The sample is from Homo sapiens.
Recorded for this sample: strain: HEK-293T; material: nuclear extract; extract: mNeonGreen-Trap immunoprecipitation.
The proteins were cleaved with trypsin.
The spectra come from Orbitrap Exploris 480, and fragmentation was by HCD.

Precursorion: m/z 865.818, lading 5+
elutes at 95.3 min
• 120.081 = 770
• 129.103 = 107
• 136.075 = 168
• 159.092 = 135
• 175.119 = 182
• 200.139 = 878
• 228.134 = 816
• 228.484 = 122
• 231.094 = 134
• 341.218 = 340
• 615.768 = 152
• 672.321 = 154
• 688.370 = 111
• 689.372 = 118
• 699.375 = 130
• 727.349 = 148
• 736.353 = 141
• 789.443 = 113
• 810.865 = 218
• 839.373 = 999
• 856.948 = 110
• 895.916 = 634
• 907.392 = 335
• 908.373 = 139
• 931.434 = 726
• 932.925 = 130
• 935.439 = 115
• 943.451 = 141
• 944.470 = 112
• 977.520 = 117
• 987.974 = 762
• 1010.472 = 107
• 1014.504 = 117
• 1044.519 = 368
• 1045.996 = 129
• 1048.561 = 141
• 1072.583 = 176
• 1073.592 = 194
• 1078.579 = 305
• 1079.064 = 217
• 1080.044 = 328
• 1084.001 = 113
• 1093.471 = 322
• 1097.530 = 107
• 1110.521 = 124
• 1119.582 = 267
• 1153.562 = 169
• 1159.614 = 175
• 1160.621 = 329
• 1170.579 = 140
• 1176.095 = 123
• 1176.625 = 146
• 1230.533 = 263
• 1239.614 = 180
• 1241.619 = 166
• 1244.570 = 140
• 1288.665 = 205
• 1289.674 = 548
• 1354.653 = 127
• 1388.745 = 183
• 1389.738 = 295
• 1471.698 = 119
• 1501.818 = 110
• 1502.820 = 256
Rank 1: NLSDIRGPSTEATEFTEGNFAILALGGGYLHWGHFEMMR
Estimated confidence: very likely
Mods: none; Chemical formula: C193H286N52O58S2; Explained intensity: 59%; Protein: Large ribosomal subunit protein uL16m (MRPL16, Q9NX20); Precursor neutral mass: 4324.054 Da; Residues the ladder does not order: N1-L2, S3-R6, G7-E11, T13-E14, F15-N19, G27-L30, G33-M38
Marked peaks:
m/z 120.081: immonium F
m/z 136.075: immonium Y
m/z 159.092: immonium W
m/z 175.119: y(1)+
m/z 200.139: a(2)+
m/z 228.134: b(2)+
m/z 615.768: y(9)++
m/z 699.375: b(6)+
m/z 727.349: b(14)-H2O++
m/z 736.353: b(14)++
m/z 810.865: y(13)++
m/z 839.373: y(14)++
m/z 895.916: y(15)++
m/z 907.392: y(7)+
m/z 931.434: y(16)++
m/z 987.974: y(17)++
m/z 1010.472: b(19)++
m/z 1044.519: y(18)++
m/z 1080.044: y(19)++
m/z 1084.001: b(20)++
m/z 1093.471: y(8)+
m/z 1110.521: b(21)-H2O++
m/z 1153.562: y(20)++
m/z 1170.579: b(11)+
m/z 1230.533: y(9)+
m/z 1241.619: b(12)+
m/z 1471.698: b(14)+